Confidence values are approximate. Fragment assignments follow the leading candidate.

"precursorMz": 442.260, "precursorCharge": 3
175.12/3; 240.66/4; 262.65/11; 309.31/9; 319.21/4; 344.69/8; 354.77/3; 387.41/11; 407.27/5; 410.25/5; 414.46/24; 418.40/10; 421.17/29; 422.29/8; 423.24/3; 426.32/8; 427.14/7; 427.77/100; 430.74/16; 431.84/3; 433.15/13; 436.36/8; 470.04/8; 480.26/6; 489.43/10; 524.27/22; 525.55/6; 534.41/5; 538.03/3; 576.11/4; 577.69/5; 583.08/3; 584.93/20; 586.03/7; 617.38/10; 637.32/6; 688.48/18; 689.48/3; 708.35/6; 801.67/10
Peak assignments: 175.12: y(1); 387.41: y(3); 524.27: y(4); 262.65: y(4)++; 708.35: y(6); 354.77: y(6)++; 489.43: b(2); 617.38: b(3); 309.31: b(3)++; 801.67: b(5); 470.04: b(6)++; 576.11: b(8)++; 436.36: precursor-H2O+++
Potential peptides:
* [TMTpro]-ALQLAHDPR 50%
* [TMTpro]-ALQALHDPR 45%
These differ by one swap of neighbours.
Precursor neutral mass: 1323.758 Da

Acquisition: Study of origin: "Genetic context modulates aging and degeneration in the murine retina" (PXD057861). Species of origin: Mus musculus. Sample details: material: retina; mixed conditions: nine mouse strains at 4, 12 and 18 months, both sexes, plus pooled carrier channel. Digestion protease: trypsin. Spectra were recorded on Orbitrap Eclipse using CID fragmentation. Fragment tolerance: 0.5 m/z.